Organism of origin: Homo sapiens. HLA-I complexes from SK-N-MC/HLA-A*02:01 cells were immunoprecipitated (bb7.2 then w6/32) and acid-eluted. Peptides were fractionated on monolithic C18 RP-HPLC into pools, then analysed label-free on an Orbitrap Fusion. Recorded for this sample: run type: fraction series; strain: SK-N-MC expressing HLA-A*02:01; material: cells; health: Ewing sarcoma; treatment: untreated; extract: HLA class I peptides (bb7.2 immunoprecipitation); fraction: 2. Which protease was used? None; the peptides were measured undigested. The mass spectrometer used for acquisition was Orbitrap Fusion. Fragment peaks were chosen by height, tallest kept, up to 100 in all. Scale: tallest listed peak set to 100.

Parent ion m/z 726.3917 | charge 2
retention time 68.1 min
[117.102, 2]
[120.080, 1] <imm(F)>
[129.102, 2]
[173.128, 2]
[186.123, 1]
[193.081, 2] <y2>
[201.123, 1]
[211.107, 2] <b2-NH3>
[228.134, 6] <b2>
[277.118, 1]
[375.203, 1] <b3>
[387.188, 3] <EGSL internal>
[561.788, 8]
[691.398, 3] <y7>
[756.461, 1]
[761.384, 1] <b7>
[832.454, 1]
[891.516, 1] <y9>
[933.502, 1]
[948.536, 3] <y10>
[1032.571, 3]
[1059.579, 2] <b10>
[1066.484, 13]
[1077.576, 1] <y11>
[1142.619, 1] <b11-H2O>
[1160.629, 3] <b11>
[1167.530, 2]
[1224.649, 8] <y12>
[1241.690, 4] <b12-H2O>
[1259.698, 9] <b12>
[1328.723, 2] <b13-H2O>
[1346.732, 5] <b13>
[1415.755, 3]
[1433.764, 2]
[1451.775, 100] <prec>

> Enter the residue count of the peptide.
The peptide has 14 residues.

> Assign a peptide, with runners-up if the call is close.
VQFEGSLGKLTVSS 0.99